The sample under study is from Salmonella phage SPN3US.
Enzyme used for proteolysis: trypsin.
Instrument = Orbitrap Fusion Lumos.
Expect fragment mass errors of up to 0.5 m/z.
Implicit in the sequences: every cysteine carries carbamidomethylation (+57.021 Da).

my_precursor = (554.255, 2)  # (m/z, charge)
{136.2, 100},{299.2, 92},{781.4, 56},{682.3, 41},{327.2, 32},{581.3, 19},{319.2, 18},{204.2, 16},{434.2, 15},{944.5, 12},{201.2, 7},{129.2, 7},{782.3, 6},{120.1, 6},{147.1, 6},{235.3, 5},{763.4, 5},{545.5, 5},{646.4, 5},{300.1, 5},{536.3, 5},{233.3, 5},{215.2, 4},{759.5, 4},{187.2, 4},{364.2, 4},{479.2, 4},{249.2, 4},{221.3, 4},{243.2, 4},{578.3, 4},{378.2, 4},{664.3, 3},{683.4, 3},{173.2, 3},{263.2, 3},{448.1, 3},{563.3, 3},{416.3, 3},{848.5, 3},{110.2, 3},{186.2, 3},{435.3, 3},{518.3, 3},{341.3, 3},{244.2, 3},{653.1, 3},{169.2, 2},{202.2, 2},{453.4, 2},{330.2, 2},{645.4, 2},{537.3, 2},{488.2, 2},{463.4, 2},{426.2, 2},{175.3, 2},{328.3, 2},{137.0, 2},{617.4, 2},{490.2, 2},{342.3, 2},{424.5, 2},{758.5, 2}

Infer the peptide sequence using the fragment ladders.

At charge 2+, a precursor m/z of 554.255 gives a neutral mass of 1106.495 Da.

The y series goes from the C-terminus, and its starting value is water plus a proton (19.018):
y1 147.1: +128.1 = K/Q
y2 204.2: +57.1 = G
y3 319.2: +115.0 = D
y4 434.2: +115.0 = D
y5 581.3: +147.1 = F
y6 682.3: +101.0 = T
y7 781.4: +99.1 = V
y8 944.5: +163.1 = Y
Going from the last y ion to the whole peptide (MH+): 163.0 = Y

b ions read from the N-terminal end; the starting point is a proton (1.007):
b2 327.2: +326.2 = a gap consistent with Y + Y
b3 426.2: +99.0 = V

The peptide assignment is YYVTFDDGK, for which the calculated mass is 1106.492 Da. The masses do not tell K from Q, so that choice is not read from the ladders.

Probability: 0.99
Peak annotations: 120.1 (imm(F)), 129.2 (y1-H2O), 147.1 (y1), 186.2 (y2-H2O), 187.2 (y2-NH3), 204.2 (y2), 299.2 (a2), 319.2 (y3), 327.2 (b2), 416.3 (y4-H2O), 426.2 (b3), 434.2 (y4), 435.3 (y4 M+1), 563.3 (y5-H2O), 581.3 (y5), 646.4 (a5), 664.3 (y6-H2O), 682.3 (y6), 683.4 (y6 M+1), 763.4 (y7-H2O), 781.4 (y7), 782.3 (y7 M+1), 944.5 (y8)